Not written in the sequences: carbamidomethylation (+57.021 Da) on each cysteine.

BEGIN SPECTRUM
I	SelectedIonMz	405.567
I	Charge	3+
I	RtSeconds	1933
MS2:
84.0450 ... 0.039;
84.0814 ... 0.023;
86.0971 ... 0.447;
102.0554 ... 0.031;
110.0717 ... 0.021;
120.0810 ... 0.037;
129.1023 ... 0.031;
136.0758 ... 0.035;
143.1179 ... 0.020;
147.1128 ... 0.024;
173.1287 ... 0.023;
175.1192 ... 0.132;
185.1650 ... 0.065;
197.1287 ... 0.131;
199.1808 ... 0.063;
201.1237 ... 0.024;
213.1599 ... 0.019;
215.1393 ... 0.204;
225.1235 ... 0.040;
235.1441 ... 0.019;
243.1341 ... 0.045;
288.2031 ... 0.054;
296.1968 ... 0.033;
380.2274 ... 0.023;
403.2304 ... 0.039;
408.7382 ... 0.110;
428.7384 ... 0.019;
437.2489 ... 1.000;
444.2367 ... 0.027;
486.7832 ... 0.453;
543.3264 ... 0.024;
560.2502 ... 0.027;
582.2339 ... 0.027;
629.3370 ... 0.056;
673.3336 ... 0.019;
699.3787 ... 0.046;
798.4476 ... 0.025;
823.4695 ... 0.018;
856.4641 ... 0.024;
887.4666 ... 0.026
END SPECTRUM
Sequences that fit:
- ELVGGLSIRDR [0.98]
Mods: none
Chemical formula: C51H91N17O17
Monoisotopic mass: 1213.6779 Da
Explained intensity: 79%
Bond coverage: 6 of 10
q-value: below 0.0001
Organism: Cupriavidus necator
Order not fixed by the main ion series: L6-D10
Explained peaks: immonium E-18 = 84.05, immonium L/I = 86.10, a1 = 102.06, internal LS-28 = 173.13, y1 = 175.12, internal LV-28 = 185.17, internal LS = 201.12, internal LV = 213.16, a2 = 215.14, b2-18 = 225.12, b2 = 243.13, y6(2+) = 380.23, y7(2+) = 408.74, y8-17(2+) = 428.74, y8(2+) = 437.25, y9(2+) = 486.78, y10(2+) = 543.33, y5-17 = 629.34, y8-17 = 856.46

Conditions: Sample: Cupriavidus necator H16. Sample details: strain: H16 (DSM 428); genome: GCA_000009285.2; material: whole cells; setting: chemostat steady state; medium: minimal medium, ammonium limitation (fructose carbon source); dilution rate: 0.25 per hour. Enzyme: trypsin. For these measurements the instrument was Q Exactive HF and fragmentation was done by HCD.